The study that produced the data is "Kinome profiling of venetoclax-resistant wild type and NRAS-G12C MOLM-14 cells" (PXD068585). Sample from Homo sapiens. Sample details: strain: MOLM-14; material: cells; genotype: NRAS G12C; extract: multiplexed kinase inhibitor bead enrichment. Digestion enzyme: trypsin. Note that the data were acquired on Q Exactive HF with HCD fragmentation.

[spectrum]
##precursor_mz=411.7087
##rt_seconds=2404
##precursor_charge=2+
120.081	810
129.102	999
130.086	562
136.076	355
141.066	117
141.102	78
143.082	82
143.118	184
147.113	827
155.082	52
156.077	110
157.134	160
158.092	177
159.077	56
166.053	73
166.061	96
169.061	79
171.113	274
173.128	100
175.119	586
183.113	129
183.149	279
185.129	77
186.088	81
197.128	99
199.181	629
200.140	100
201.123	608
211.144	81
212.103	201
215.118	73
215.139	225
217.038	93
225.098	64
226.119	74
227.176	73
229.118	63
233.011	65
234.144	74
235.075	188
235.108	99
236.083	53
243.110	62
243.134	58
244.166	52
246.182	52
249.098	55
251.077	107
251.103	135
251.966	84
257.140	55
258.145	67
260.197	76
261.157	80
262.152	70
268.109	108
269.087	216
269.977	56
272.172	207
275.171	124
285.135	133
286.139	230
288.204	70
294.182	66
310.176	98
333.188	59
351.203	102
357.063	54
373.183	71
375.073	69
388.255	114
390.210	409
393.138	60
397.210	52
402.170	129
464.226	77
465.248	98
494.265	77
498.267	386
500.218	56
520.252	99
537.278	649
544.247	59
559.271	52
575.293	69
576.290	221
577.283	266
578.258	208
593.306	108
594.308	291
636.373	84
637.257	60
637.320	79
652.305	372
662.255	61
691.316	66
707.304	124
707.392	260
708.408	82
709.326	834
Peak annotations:
y1 +R: 175.119
y3 +SA: 333.188
y4 +G: 390.210
y5 +F: 537.278
y6 +D: 652.305
y7 +G: 709.326
b2 +LG: 171.113
b3 +D: 286.139
y1-NH3: 158.092
y4-NH3: 373.183
y5-NH3: 520.252
y7-H2O: 691.316
a2: 143.118
a3: 258.145
imm. F: 120.081
Likeliest peptide: LGDFGSAR
Probability correct: 0.99
Competing matches: none in contention
Modified residues: none
Chemical formula: C35H55N11O12
Calculated monoisotopic mass: 821.4032 Da
Bond coverage: 6 of 7
Measured neutral mass: 821.403 Da